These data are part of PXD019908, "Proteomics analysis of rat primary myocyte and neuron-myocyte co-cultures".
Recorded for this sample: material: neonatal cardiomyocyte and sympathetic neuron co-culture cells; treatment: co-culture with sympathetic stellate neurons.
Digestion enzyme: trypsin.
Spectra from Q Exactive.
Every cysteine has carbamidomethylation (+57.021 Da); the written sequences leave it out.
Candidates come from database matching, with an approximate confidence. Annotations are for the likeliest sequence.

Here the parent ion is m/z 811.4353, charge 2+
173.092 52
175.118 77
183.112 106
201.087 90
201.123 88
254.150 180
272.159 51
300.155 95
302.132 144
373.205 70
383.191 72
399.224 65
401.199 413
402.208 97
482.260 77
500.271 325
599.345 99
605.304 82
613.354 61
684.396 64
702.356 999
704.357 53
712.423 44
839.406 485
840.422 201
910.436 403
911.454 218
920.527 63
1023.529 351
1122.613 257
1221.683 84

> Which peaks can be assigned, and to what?
702.356 [y8], 839.406 [y9], 401.199 [b4], 910.436 [y10], 1023.529 [y11], 500.271 [b5], 1122.613 [y12], 254.150 [b3-18], 302.132 [int(TAE)], 183.112 [b2-18], 599.345 [b6], 300.155 [int(AEV)], 201.087 [int(AE)], 201.123 [b2], 1221.683 [y13], 605.304 [y7], 482.260 [b5-18], 175.118 [y1], 383.191 [b4-18], 373.205 [a4], 399.224 [int(AEVV)], 920.527 [b9], 173.092 [int(TA)], 272.159 [b3], 712.423 [b7]

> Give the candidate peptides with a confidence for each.
VTAEVVLAHPGGGSTAR
Posterior probability: 99%
Alternative assignments: none

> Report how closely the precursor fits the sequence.
Since the calculated m/z is 811.4365, the error works out to -1.4 ppm.